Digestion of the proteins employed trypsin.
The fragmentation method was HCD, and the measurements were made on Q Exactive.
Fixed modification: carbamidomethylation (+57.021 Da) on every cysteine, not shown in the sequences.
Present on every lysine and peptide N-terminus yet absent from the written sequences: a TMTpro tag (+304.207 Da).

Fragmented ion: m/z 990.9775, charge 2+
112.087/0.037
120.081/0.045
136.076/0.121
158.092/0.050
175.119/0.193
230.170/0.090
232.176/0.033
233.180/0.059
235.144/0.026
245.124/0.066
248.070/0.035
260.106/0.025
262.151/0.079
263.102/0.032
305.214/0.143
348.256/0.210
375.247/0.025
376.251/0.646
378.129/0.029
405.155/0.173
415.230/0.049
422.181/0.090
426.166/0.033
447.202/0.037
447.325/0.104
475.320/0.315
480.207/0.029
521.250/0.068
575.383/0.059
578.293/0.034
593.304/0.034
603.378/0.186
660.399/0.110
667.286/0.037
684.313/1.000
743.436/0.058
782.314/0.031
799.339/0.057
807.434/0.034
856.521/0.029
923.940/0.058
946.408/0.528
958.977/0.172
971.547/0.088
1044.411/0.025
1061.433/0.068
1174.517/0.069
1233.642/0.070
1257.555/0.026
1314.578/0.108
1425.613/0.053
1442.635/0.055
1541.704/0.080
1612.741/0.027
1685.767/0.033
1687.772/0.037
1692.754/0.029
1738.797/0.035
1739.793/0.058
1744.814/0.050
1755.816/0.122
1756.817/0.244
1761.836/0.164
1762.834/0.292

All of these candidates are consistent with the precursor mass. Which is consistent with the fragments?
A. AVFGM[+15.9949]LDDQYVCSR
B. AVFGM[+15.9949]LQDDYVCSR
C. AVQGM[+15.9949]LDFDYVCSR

Option C.

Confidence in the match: near certain
Ion assignments: [(112.087, "immonium R-NH3"), (120.081, "immonium F"), (136.076, "immonium Y"), (158.092, "y1-NH3"), (175.119, "y1"), (245.124, "y2-NH3"), (248.070, "int(CS)"), (260.106, "int(VC)"), (262.151, "y2"), (263.102, "int(DF)"), (305.214, "whole tag"), (348.256, "a1"), (376.251, "b1"), (378.129, "int(DFD)"), (405.155, "y3-NH3"), (422.181, "y3"), (426.166, "int(FDY)"), (447.325, "a2"), (475.320, "b2"), (521.250, "y4"), (575.383, "a3"), (603.378, "b3"), (660.399, "b4"), (667.286, "y5-NH3"), (684.313, "y5"), (743.436, "b5-CH4SO"), (782.314, "y6-NH3"), (799.339, "y6"), (807.434, "b5"), (856.521, "b6-CH4SO"), (946.408, "y7"), (958.977, "p-CH4SO²⁺"), (971.547, "b7-CH4SO"), (1044.411, "y8-NH3"), (1061.433, "y8"), (1174.517, "y9"), (1233.642, "b9-CH4SO"), (1257.555, "y10-CH4SO"), (1314.578, "y11-CH4SO"), (1442.635, "y12-CH4SO"), (1541.704, "y13-CH4SO")]